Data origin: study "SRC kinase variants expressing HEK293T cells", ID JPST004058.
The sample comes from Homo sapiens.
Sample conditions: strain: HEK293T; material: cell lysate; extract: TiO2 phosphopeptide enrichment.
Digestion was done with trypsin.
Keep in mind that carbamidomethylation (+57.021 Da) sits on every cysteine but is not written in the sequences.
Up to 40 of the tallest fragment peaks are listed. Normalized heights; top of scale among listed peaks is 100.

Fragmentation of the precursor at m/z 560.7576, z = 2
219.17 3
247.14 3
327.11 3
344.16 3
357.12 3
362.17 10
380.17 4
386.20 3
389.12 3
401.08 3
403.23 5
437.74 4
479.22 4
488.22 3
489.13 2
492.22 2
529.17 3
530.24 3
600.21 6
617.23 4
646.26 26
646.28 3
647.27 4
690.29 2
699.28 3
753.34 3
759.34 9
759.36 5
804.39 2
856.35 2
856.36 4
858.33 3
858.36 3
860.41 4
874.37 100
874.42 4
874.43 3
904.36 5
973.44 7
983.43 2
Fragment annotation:
403.23: y4
646.26: y5
759.34: y6
380.17: y6^2
874.37: y7
973.44: y8
247.14: b2
362.17: b3
856.36: y7-H2O
344.16: b3-H2O
357.12: int. LY(ph)
529.17: int. DLY(ph)G
Rank 1: FVDLY(ph)GAQK, 0.99
Chemical formula: C49H74N11O17P | Precursor mass error: +0.4 ppm | Intensity explained: 66% | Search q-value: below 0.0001 | Protein match: Trifunctional enzyme subunit alpha, mitochondrial (HADHA, P40939) | Location: 720-728 | Residues the ladder does not order: G6-K9